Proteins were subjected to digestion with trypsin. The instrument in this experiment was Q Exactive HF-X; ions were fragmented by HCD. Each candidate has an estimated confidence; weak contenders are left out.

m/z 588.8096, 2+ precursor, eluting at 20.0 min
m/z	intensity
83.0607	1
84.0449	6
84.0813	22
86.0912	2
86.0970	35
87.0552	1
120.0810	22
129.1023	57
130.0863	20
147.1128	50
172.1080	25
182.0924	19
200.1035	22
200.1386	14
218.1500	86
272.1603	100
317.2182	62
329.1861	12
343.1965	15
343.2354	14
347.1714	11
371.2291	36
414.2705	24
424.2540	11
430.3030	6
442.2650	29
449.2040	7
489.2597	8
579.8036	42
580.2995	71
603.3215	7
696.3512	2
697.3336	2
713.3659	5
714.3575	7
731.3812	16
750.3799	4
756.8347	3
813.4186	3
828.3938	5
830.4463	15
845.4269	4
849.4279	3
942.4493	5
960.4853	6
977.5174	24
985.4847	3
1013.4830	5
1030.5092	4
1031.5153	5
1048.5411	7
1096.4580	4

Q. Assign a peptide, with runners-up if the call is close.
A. QAFVQRDNAK
Confidence: 0.99
Lower-ranked matches: n/a

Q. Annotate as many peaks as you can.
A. 84.0449 is Q-NH3 immonium; 84.0813 is K-NH3 immonium; 87.0552 is N immonium; 120.0810 is F immonium; 129.1023 is y1-H2O; 130.0863 is y1-NH3; 147.1128 is y1; 172.1080 is a2; 182.0924 is b2-H2O; 200.1035 is b2; 200.1386 is y2-H2O; 218.1500 is y2; 347.1714 is b3; 489.2597 is y8^2; 579.8036 is parent-H2O^2; 580.2995 is parent-NH3^2; 603.3215 is y5; 714.3575 is y6-NH3; 731.3812 is y6; 813.4186 is y7-NH3; 828.3938 is b7-NH3; 830.4463 is y7; 845.4269 is b7; 942.4493 is b8-NH3; 960.4853 is y8-NH3; 977.5174 is y8; 1013.4830 is b9-NH3; 1030.5092 is b9; 1031.5153 is b9 13C

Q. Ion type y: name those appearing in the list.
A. y1, y2, y5, y6, y7 and y8.

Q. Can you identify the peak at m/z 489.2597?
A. m/z 489.2597 corresponds to y8^2, i.e. the last 8 residues (FVQRDNAK), charge 2+.

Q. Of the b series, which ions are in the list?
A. b2, b3, b7 and b9.

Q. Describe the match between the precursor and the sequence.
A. A theoretical m/z of 588.8096 puts the error at -0.1 ppm.